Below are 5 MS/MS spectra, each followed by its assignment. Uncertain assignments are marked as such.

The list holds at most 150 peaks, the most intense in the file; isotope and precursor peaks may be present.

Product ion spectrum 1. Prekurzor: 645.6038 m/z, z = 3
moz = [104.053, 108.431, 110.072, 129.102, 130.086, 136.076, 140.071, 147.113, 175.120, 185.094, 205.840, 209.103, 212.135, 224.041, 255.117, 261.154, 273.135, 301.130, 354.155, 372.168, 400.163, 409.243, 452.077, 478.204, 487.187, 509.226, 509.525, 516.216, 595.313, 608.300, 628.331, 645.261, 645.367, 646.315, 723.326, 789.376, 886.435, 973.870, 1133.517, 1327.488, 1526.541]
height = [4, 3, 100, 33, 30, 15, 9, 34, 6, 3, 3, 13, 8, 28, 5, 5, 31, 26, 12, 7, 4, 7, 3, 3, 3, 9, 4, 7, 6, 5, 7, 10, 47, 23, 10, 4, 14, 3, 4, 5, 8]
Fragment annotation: no ion series assigned
Call: no peptide assigned

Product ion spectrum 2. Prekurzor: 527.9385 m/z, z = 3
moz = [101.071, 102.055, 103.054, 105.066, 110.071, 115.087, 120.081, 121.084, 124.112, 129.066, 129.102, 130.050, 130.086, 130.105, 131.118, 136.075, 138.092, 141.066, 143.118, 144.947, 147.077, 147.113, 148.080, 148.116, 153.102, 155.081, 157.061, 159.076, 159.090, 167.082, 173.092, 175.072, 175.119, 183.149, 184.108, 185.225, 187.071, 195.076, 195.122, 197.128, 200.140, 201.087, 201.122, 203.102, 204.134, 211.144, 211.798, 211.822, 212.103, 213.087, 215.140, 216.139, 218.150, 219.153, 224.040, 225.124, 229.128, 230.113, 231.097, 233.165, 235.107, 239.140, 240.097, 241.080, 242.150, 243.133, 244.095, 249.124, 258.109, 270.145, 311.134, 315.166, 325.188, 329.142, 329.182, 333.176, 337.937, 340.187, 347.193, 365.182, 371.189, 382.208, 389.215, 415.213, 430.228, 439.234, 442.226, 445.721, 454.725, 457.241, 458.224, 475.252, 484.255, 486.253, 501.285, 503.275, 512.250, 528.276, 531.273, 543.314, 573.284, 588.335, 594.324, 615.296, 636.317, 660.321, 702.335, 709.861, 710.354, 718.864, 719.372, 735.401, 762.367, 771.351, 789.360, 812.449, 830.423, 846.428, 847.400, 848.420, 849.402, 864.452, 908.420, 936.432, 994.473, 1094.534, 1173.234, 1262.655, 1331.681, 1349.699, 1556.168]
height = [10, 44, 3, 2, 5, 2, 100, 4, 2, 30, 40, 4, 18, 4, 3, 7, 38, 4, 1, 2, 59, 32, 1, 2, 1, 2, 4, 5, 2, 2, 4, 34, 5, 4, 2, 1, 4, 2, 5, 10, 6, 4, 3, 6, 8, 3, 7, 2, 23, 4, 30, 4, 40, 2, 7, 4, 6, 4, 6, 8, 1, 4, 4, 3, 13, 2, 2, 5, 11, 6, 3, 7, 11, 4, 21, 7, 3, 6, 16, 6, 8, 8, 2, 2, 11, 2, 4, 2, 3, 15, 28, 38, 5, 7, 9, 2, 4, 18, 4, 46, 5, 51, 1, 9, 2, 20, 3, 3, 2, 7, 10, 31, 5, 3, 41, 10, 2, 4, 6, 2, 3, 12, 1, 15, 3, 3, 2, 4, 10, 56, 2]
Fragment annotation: no ion series assigned
Call: no confident match

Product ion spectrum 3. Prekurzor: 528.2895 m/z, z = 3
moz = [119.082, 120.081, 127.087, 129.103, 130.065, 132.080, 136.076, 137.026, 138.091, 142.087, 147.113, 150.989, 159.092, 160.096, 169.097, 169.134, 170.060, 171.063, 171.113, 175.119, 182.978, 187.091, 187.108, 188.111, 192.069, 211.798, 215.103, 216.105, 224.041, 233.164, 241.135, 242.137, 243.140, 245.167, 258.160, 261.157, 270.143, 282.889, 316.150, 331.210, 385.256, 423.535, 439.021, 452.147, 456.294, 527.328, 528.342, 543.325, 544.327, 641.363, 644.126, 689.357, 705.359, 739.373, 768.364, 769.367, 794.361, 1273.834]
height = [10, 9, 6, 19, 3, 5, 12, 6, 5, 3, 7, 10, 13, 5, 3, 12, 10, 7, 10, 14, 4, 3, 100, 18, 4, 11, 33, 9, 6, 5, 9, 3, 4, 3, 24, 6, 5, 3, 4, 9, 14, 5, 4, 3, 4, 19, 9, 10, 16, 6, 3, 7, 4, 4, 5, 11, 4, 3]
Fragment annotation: no ion series assigned
Call: no reliable match

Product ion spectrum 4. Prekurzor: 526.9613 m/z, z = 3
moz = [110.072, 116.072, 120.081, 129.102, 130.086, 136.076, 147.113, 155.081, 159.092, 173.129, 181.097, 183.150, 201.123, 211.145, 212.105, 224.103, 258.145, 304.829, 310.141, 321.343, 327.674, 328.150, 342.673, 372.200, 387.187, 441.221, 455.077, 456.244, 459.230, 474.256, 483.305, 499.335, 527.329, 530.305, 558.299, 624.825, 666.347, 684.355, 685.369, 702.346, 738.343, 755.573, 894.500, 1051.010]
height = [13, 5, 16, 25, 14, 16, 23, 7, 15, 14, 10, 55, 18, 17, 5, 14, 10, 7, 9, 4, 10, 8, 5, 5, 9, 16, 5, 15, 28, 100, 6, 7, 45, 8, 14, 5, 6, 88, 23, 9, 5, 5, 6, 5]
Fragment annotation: no ion series assigned
Call: not identified

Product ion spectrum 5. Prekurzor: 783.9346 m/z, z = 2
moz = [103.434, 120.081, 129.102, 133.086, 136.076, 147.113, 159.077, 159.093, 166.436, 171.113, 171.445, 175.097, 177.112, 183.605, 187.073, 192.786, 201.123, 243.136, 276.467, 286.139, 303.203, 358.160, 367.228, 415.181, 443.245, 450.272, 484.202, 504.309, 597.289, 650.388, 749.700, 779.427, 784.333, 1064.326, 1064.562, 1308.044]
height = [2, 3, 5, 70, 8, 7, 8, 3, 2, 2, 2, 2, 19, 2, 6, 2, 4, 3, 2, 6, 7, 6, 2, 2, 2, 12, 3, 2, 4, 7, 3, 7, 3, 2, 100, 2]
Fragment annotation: no ion series assigned
Call: unidentified

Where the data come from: Sample species: Bacillus subtilis subsp. subtilis str. 168. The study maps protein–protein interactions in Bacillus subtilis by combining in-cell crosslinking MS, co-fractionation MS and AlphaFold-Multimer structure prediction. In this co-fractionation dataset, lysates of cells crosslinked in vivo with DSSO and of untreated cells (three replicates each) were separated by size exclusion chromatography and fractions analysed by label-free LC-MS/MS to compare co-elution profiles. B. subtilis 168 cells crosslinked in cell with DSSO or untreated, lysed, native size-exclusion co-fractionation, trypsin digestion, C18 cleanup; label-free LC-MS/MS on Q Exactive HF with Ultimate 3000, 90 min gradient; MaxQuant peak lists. Digestion: trypsin.